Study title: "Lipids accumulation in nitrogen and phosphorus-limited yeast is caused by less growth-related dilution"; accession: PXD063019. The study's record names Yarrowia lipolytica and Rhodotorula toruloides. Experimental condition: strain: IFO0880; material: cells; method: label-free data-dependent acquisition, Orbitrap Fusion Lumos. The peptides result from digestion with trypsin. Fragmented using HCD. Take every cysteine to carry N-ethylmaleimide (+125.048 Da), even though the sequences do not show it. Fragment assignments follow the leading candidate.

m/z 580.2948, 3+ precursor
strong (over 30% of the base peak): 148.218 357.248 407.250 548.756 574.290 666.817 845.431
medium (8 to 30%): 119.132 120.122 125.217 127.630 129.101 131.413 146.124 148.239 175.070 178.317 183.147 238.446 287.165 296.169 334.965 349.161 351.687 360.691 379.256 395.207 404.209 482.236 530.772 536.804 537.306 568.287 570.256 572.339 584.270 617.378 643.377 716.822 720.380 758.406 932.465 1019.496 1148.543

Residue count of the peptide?
Residues: 16.

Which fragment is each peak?
y3 +PLK (357.248), y5 +SQ (572.339), y6 +A (643.377), y7 +D (758.406), y8 +S (845.431), y9 +S (932.465), y10 +S (1019.496), y11 +E (1148.543), y13^2+ +PS (666.817), b3 +RLH (407.250), b5^2+ +PS (296.169), b6 +E (720.380), b6^2+ (360.691), b7^2+ +S (404.209), b10^2+ +SSD (548.756), b11^2+ +A (584.270), y1-H2O (129.101), b5-H2O^2+ (287.165), b6-H2O^2+ (351.687), b7-H2O^2+ (395.207), b9-H2O^2+ (482.236), a3 (379.256), parent-H2O^3+ (574.290), int(SS) (175.070)

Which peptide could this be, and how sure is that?
RLHPSESSSDASQPLK
Conf.: 0.99

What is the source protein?
S-adenosyl-L-methionine-dependent methyltransferase (FGENESH: predicted gene_10.271, A0A0K3CKT3, Rhodotorula toruloides), residues 181 to 196.

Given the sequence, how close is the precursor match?
The theoretical value, m/z 580.2955, yields a relative error of -1.2 ppm.

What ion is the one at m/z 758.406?
The identity of the m/z 758.406 peak is y7: the last 7 residues (DASQPLK), charge 1+.

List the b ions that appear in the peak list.
b3, b5, b6, b7, b10 and b11.